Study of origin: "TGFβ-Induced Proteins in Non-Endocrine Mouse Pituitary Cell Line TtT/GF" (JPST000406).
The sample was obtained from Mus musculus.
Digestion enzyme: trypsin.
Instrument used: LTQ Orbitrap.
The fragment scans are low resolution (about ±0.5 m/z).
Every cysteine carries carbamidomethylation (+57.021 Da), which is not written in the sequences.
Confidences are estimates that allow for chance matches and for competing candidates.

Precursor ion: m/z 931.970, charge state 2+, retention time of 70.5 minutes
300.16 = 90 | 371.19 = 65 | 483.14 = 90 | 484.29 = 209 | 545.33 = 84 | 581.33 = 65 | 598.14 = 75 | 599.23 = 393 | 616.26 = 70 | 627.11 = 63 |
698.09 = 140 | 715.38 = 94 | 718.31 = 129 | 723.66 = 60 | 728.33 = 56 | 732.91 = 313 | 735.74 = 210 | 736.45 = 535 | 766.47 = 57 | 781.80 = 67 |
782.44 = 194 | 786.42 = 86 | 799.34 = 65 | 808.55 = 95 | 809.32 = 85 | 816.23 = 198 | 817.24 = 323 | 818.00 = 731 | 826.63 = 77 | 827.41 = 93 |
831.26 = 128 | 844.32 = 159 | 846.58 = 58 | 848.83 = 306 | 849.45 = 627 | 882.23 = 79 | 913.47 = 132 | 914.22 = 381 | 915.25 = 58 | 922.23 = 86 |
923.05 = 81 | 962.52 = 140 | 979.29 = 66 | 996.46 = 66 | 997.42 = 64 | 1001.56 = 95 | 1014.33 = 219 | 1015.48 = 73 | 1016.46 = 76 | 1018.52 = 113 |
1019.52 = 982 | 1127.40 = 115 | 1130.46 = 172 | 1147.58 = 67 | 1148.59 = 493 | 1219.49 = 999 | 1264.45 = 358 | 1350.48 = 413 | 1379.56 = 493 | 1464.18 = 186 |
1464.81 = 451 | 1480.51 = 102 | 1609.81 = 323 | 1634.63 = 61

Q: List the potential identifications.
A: VEAVNMAEGIIHDTETK[Label:13C(6)], 99%

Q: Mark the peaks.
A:
* 1219.49 = y11
* 1019.52 = y9
* 818.00 = y15^2
* 849.45 = y7
* 736.45 = y6
* 1379.56 = b13
* 1148.59 = y10
* 1464.81 = y13
* 1350.48 = y12
* 599.23 = y5
* 1264.45 = b12
* 1609.81 = b15
* 732.91 = y13^2
* 1014.33 = b10
* 484.29 = y4
* 782.44 = y14^2
* 1130.46 = y10-H2O
* 844.32 = b8
* 962.52 = y8
* 718.31 = y6-H2O
* 831.26 = y7-H2O
* 1127.40 = b11
* 1480.51 = b14
* 1001.56 = y9-H2O
* 715.38 = b7
* 827.41 = b8-NH3
* 300.16 = b3
* 1015.48 = b10 iso1
* 616.26 = a6
* 996.46 = b10-H2O
* 371.19 = a4
* 581.33 = y5-H2O
* 627.11 = b6-NH3
* 1634.63 = y15